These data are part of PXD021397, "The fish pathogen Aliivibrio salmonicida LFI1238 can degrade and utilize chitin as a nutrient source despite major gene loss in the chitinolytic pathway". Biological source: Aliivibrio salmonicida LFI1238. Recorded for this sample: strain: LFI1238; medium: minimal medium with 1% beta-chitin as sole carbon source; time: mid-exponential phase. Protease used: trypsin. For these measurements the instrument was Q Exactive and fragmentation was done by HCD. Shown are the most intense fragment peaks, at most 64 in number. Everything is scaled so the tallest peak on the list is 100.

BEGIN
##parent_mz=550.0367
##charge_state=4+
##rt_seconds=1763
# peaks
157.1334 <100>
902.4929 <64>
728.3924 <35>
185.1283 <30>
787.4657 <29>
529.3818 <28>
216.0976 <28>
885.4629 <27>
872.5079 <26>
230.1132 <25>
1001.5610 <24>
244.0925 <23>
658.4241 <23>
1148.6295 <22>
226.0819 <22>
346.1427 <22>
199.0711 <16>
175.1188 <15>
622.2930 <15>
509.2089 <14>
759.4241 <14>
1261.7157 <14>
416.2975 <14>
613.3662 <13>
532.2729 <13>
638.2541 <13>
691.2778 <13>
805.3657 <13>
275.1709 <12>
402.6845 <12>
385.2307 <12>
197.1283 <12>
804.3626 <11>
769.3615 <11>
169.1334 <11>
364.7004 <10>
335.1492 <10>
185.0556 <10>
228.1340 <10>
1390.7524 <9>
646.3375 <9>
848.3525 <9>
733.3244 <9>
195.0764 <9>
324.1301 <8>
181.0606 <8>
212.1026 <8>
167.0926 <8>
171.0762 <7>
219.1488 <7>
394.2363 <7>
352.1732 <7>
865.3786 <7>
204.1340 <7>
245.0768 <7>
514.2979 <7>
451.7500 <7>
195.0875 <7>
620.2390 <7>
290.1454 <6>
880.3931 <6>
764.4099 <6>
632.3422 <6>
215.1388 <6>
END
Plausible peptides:
  ALNEGGAGHEIFVDEEIRIK: 0.99
Modifications: none
Theoretical neutral mass: 2196.1175 Da
Precursor mass error: +0.1 ppm
Matched intensity: 54%
Backbone bonds with an ion: 13 of 19
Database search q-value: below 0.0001
Species: Aliivibrio salmonicida
Neutral mass: 2196.118 Da
Stretches of unproven order: N3-E4, G5-G8, R18-K20
Matched peaks: {"157.1334": "a_2", "167.0926": "int(GH-28)", "185.1283": "b_2", "195.0875": "int(GH)", "216.0976": "int(NE-28)", "226.0819": "int(NE-18)", "228.1340": "int(LN)", "244.0925": "int(NE)", "245.0768": "int(DE)", "324.1301": "int(GHE)", "385.2307": "y_6-18^2", "394.2363": "y_6^2", "416.2975": "y_3", "451.7500": "y_7^2", "529.3818": "y_4", "532.2729": "y_19^4", "658.4241": "y_5", "764.4099": "y_12^2", "787.4657": "y_6", "885.4629": "y_16^2", "902.4929": "y_7", "1001.5610": "y_8", "1148.6295": "y_9", "1261.7157": "y_10", "1390.7524": "y_11"}